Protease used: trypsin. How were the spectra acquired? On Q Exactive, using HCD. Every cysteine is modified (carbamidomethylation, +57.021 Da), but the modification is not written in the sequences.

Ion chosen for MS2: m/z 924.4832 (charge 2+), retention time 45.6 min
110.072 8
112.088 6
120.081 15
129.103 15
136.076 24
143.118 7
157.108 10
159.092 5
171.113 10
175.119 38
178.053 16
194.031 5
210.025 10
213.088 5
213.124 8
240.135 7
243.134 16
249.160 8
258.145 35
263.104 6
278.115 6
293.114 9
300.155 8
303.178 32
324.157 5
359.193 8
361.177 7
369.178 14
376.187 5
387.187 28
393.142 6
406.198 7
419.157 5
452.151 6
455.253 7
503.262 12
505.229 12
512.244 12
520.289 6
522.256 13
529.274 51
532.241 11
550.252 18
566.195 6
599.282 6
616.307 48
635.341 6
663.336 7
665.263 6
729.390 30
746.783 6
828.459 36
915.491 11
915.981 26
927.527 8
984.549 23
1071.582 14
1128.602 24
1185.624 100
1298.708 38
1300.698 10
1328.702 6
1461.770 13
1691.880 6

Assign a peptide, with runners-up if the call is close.
1. SGLEYLGGSGVVLSPEQR, secure, 99%

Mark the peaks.
1185.62 y12, 529.27 y4, 616.31 y5, 175.12 y1, 1298.71 y13, 828.46 y7, 258.15 b3, 303.18 y2, 729.39 y6, 387.19 b4, 136.08 Y immonium, 1128.60 y11, 984.55 y9, 550.25 b5, 243.13 internal LE, 1071.58 y10, 369.18 b4-H2O, 522.26 a5, 1461.77 y14, 512.24 y4-NH3, 532.24 b5-H2O, 171.11 internal GL, 157.11 y1-H2O, 293.11 internal EY, 359.19 a4, 300.16 internal GLE, 927.53 y8, 240.14 b3-H2O, 143.12 internal GL-CO, 406.20 internal LEY, 663.34 b6, 112.09 R-NH3 immonium, 635.34 a6, 599.28 y5-NH3

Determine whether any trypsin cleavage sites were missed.
No site was missed.

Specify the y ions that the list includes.
y1, y2, y4, y5, y6, y7, y8, y9, y10, y11, y12, y13 and y14.

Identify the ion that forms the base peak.
That's y12 at m/z 1185.624, in other words the last 12 residues (GGSGVVLSPEQR), charge 1+.